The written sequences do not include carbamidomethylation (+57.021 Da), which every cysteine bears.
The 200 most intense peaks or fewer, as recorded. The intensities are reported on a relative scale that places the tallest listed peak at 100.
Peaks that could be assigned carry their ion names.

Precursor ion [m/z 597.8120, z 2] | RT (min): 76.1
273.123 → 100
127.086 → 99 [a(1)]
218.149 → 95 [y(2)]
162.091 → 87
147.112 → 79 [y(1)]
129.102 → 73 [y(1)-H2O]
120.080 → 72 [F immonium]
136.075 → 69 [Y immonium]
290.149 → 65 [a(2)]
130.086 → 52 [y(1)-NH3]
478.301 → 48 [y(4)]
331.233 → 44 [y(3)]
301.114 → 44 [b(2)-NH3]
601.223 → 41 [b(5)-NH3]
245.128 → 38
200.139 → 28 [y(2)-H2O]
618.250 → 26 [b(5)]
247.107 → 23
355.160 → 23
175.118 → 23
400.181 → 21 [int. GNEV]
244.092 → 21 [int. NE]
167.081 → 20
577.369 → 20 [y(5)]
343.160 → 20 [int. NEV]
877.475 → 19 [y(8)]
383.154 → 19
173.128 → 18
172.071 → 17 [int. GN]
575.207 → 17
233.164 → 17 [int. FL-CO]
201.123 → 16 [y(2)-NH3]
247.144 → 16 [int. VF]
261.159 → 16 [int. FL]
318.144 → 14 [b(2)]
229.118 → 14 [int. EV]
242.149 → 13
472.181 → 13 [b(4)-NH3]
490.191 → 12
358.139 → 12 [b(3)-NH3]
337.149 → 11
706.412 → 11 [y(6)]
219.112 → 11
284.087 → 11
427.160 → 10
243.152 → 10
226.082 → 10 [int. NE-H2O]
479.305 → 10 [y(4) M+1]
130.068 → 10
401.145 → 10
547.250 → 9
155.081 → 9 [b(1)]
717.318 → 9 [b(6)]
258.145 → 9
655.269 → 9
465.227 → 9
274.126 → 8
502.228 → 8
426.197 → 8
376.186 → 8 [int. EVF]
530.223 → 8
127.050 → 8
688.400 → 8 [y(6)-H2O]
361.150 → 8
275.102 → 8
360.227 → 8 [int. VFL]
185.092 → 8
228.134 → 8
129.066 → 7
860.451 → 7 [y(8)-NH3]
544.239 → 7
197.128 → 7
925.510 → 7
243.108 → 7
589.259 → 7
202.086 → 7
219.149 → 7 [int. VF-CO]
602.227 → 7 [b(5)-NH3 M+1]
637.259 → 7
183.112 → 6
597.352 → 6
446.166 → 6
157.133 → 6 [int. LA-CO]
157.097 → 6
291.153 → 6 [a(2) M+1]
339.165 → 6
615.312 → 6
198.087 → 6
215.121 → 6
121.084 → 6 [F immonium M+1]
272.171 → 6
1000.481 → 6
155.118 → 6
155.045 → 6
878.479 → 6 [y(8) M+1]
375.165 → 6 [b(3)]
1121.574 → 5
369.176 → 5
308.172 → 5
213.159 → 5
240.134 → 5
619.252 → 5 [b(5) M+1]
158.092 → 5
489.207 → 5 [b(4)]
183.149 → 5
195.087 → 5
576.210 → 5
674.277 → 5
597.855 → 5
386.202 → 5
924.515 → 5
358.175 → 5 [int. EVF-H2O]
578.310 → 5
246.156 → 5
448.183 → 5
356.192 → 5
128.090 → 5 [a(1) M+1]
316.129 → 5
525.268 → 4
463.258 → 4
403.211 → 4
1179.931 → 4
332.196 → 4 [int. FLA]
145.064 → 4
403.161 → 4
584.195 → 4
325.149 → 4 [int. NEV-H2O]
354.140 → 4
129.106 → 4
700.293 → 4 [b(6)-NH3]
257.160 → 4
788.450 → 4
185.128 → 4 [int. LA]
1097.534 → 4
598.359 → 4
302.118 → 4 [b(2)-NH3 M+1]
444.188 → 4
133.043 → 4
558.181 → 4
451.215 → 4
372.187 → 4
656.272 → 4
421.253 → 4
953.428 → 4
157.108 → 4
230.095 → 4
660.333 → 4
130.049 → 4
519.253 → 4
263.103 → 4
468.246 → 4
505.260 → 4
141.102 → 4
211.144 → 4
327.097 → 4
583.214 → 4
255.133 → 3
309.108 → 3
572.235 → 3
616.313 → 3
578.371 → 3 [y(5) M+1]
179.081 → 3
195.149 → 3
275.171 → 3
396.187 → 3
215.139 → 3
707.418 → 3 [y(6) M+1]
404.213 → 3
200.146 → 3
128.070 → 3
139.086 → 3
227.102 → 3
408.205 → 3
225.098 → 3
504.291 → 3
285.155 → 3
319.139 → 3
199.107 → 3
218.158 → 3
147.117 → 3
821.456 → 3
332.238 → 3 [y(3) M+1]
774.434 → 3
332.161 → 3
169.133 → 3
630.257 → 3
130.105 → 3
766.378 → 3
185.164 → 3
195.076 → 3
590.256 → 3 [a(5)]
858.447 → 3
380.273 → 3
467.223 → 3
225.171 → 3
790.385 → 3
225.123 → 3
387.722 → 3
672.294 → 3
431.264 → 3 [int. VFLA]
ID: [Delta:H(2)C(2)]-QYGNEVFLAK
Certainty: strong
Competing matches: -
Modified residues: an acetaldehyde adduct on the N-terminus | Theoretical neutral mass: 1193.6081 Da | Precursor error: +1.1 ppm | Bond coverage: 9 of 9 | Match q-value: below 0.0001 | Taxon: Homo sapiens | Precursor neutral mass: 1193.609 Da | Residues whose order the peaks leave open: none

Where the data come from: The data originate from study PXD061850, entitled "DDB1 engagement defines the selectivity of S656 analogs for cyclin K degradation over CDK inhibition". The sample was obtained from Homo sapiens. Sample details: strain: OCI-AML5; material: cells. Proteolytic enzyme: trypsin. These are HCD spectra acquired on Q Exactive HF.